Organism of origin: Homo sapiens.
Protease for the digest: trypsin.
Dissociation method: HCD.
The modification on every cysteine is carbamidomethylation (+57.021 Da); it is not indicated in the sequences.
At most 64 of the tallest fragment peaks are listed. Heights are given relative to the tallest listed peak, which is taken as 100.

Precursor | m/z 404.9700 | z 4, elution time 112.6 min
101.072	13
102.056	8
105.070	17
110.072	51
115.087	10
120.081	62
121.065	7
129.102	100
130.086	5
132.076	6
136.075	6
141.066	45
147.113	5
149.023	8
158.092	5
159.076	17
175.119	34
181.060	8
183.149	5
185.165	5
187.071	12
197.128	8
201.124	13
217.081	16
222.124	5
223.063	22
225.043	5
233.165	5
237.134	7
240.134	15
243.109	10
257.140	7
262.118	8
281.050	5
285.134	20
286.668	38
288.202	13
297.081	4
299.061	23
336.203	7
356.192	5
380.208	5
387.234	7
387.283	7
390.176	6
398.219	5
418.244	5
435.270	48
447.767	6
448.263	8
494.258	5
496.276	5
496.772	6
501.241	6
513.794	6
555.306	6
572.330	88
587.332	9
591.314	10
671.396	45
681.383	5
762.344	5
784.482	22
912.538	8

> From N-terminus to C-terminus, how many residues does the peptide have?
13 residues long.

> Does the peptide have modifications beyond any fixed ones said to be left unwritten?
The answer is no.

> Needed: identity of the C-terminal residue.
Arginine, i.e. R.

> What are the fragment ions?
572.330: y(4)
120.081: F immonium
110.072: H immonium
435.270: y(3)
671.396: y(5)
286.668: y(4)++
175.119: y(1)
784.482: y(6)
285.134: int HF
159.076: a(2)
101.072: Q immonium
288.202: y(2)
187.071: b(2)
243.109: int NQ
587.332: y(9)++
262.118: int FN
912.538: y(7)
448.263: y(7)-NH3++
102.056: E immonium
336.203: y(5)++
237.134: int VH
257.140: int HF-CO
555.306: y(4)-NH3
513.794: y(8)++
390.176: int FNQ
398.219: int HFL
158.092: y(1)-NH3
418.244: y(3)-NH3
356.192: int NQL

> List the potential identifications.
1. ADEKFNQLVHFLR | very high, 99%

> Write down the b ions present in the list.
b2.

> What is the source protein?
ATP-dependent RNA helicase DDX55 (DDX55, Q8NHQ9), residues 251 to 263.

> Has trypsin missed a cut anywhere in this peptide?
1 skipped, after K4.